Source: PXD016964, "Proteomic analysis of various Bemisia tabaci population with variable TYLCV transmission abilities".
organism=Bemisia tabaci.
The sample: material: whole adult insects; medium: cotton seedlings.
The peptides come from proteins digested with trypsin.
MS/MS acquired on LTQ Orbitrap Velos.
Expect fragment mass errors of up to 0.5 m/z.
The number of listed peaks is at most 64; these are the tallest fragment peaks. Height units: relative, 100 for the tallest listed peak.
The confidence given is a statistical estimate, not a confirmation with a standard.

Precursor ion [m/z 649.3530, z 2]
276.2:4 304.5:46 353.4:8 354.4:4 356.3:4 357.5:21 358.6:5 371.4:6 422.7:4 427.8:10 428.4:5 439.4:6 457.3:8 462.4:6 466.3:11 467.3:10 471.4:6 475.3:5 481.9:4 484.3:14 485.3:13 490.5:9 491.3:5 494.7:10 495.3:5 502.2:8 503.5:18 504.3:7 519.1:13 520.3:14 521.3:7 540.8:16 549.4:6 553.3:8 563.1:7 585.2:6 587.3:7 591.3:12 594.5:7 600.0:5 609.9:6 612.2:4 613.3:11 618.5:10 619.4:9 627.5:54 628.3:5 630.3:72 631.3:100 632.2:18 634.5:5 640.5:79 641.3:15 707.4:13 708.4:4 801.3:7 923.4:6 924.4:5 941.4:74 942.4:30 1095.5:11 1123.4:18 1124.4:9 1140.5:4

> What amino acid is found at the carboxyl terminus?
That is arginine (R).

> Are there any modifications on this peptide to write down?
Modifications to report: none.

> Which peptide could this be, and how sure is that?
VTRPHGSSTTVR, very high

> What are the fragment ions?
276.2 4 unknown
304.5 46 unknown
353.4 8 unknown
354.4 4 unknown
356.3 4 unknown
357.5 21 unknown
358.6 5 unknown
371.4 6 unknown
422.7 4 y8^2
427.8 10 unknown
428.4 5 unknown
439.4 6 unknown
457.3 8 unknown
462.4 6 unknown
466.3 11 unknown
467.3 10 unknown
471.4 6 y9^2
475.3 5 unknown
481.9 4 unknown
484.3 14 unknown
485.3 13 unknown
490.5 9 unknown
491.3 5 unknown
494.7 10 unknown
495.3 5 unknown
502.2 8 unknown
503.5 18 unknown
504.3 7 unknown
519.1 13 unknown
520.3 14 unknown
521.3 7 unknown
540.8 16 unknown
549.4 6 y10^2
553.3 8 unknown
563.1 7 unknown
585.2 6 unknown
587.3 7 unknown
591.3 12 b5
594.5 7 unknown
600.0 5 y11^2
609.9 6 unknown
612.2 4 unknown
613.3 11 unknown
618.5 10 unknown
619.4 9 unknown
627.5 54 unknown
628.3 5 unknown
630.3 72 b6-18
631.3 100 b6-17
632.2 18 b6-17 13C
634.5 5 unknown
640.5 79 parent-18^2
641.3 15 unknown
707.4 13 y7
708.4 4 y7 13C
801.3 7 unknown
923.4 6 unknown
924.4 5 unknown
941.4 74 y9
942.4 30 y9 13C
1095.5 11 unknown
1123.4 18 b11
1124.4 9 b11 13C
1140.5 4 unknown